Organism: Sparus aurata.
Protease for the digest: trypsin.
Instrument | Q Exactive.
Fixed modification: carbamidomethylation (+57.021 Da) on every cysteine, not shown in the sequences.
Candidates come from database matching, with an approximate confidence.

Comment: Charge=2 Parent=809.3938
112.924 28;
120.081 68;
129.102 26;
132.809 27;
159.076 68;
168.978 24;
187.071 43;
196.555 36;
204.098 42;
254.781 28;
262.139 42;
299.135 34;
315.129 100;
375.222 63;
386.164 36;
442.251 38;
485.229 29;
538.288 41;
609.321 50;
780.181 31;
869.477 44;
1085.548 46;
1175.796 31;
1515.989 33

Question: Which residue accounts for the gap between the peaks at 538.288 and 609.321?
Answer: They sit 71.033 apart, and that matches alanine (A) (residue mass 71.037).

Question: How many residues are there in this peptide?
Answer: Residue count: 14.

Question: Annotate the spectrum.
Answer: 262.14 y2 +DK; 375.22 y3 +L; 538.29 y4 +Y; 609.32 y5 +A; 869.48 y7 +FI; 1085.55 y9 +SE; 187.07 b2 +DA; 315.13 b3 +Q; 386.16 b4 +A; 129.10 y1-18; 159.08 a2; 120.08 imm. F

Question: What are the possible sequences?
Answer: DAQAFSEFIAYLDK - confident

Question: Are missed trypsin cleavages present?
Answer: None.

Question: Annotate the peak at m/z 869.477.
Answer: Identity of m/z 869.477: y7 - the last 7 residues (FIAYLDK), charge 1+.